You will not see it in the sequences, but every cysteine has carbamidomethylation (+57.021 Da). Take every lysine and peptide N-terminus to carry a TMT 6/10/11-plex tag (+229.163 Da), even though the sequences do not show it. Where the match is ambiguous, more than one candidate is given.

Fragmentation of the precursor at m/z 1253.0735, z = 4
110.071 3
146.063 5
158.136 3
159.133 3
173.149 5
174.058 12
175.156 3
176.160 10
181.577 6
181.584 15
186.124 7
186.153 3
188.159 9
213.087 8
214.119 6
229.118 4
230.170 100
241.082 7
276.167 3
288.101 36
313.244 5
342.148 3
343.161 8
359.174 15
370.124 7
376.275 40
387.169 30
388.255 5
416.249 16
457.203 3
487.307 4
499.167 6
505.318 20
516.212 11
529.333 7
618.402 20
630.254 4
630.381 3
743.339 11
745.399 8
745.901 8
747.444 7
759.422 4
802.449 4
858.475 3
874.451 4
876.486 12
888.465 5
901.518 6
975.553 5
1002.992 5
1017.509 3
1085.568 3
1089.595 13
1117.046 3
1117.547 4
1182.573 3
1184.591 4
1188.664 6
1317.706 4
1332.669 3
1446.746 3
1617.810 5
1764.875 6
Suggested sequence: WLTEEEKDQEEEIDELDDT[+79.9663]EEKNIS[+79.9663]DVS[+79.9663]DIEK
Chance of being right: 75%
Other possibilities: other (prob. 25%)
Neutral mass: 5008.265 Da
Peak labels:
m/z 230.170: whole tag
m/z 376.275: y1
m/z 618.402: y3
m/z 505.318: y2
m/z 416.249: b1
m/z 745.901: b8++ 13C
m/z 745.399: b8++
m/z 529.333: b2
m/z 901.518: y6-H3PO4
m/z 388.255: a1
m/z 1002.992: b12++
m/z 888.465: b5
m/z 487.307: y2-H2O
m/z 802.449: y5-H3PO4
m/z 1117.547: b14++ 13C
m/z 759.422: b4
m/z 630.381: b3
m/z 1017.509: b6
m/z 1117.046: b14++

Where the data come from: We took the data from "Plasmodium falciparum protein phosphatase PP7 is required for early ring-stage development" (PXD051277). The sample analysed here came from Plasmodium falciparum 3D7. The sample: strain: 3D7 DiCre PP7-HA:loxP; material: schizonts (saponin-lysed parasite pellet); medium: RPMI 1640 with Albumax II in human erythrocytes; extract: SMOAC phosphopeptide enrichment, basic reversed-phase fractionation; tmt channels: vehicle (DMSO) vs rapamycin-induced PP7 disruption, 5 each; fraction: fraction 4. The protease used was trypsin. MS/MS on Orbitrap Eclipse, fragmentation by HCD.